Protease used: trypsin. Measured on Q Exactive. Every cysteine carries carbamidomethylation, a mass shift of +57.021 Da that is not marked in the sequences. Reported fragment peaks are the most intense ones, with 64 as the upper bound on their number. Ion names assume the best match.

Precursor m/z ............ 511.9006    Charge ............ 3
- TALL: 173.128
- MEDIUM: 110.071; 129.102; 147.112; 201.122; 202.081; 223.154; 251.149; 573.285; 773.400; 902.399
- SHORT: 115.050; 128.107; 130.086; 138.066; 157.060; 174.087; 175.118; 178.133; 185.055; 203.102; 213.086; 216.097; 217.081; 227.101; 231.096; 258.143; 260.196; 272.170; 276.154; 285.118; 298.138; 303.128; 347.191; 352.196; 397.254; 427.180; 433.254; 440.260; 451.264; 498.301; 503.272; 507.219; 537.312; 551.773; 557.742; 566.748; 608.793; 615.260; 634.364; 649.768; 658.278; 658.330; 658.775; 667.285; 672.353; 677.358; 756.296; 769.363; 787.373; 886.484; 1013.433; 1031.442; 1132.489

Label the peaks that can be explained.
147.112 y1; 260.196 y2; 397.254 y3; 498.301 y4; 658.330 y5; 787.373 y6; 902.399 y7; 1031.442 y8; 1132.489 y9; 566.748 y9 2+; 667.285 y11 2+; 201.122 b2; 129.102 y1-H2O; 130.086 y1-NH3; 769.363 y6-H2O; 1013.433 y8-H2O; 507.219 y8-H2O 2+; 557.742 y9-H2O 2+; 658.278 y11-H2O 2+; 658.775 y11-NH3 2+; 615.260 b6-NH3; 173.128 a2; 174.087 SN-CO internal; 202.081 SN internal; 203.102 TE-CO internal; 213.086 TE-H2O internal; 216.097 NT internal; 231.096 TE internal; 285.118 SNT-H2O internal; 303.128 SNT internal; 110.071 H immonium

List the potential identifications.
1. SLSNTEDECTHLK (0.99)
Probably co-isolated: HLTVPEAEK [z=2] - 251.149 b2; 276.154 y2; 347.191 y3; 352.196 b3; 451.264 b4; 573.285 y5; 672.353 y6; 677.358 b6; 773.400 y7; 886.484 y8